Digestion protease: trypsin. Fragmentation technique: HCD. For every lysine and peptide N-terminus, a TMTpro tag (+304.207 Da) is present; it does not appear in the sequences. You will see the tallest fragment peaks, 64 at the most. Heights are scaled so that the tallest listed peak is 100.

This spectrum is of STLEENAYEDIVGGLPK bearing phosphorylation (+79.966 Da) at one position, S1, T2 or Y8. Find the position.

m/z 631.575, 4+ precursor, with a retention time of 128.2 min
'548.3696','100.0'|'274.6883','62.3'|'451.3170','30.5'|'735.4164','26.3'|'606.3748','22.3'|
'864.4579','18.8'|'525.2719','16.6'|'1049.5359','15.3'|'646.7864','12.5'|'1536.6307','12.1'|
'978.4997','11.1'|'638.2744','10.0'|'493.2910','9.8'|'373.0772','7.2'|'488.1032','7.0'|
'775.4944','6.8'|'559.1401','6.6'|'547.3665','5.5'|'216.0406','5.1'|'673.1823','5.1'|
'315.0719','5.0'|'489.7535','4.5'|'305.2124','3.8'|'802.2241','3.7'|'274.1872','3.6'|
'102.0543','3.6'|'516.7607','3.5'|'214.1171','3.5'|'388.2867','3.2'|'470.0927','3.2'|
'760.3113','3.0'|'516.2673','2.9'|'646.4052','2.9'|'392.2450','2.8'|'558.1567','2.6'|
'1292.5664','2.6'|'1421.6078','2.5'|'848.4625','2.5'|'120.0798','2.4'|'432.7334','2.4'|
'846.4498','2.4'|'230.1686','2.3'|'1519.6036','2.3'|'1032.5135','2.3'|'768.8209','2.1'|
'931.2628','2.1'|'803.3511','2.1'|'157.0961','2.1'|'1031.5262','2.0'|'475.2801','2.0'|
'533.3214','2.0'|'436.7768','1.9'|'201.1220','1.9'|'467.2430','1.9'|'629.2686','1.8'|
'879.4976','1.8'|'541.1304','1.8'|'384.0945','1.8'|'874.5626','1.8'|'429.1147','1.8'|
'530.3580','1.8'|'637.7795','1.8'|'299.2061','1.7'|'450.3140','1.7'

The signal assigned to b3 at 606.3748, b4 at 735.4164 and b5 at 864.4579 is compatible with Y8 and not with T2. Compatible with b3 at 606.3748, b4 at 735.4164 and b5 at 864.4579: Y8. Not compatible: S1. The residue carrying it is Y8: STLEENAY[Phospho]EDIVGGLPK.

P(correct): 99%
Peak annotations: 102.0543 [Imm-E], 157.0961 [int(VG)], 214.1171 [int(VGG)], 216.0406 [Imm-Y(ph)], 274.6883 [y2++], 305.2124 [cleaved tag], 315.0719 [int(AY[Phospho])], 373.0772 [int(Y[Phospho]E)], 392.2450 [b1], 429.1147 [int(NAY[Phospho])], 451.3170 [y1], 470.0927 [int(Y[Phospho]ED-H2O)], 475.2801 [b2-H2O], 488.1032 [int(Y[Phospho]ED)], 493.2910 [b2], 530.3580 [y2-H2O], 548.3696 [y2], 558.1567 [int(ENAY[Phospho])], 559.1401 [int(AY[Phospho]ED)], 606.3748 [b3], 735.4164 [b4], 775.4944 [y5], 846.4498 [b5-H2O], 864.4579 [b5], 874.5626 [y6], 978.4997 [b6], 1031.5262 [b7-H2O], 1032.5135 [b7-NH3], 1049.5359 [b7], 1292.5664 [b8], 1421.6078 [b9], 1519.6036 [b10-NH3], 1536.6307 [b10]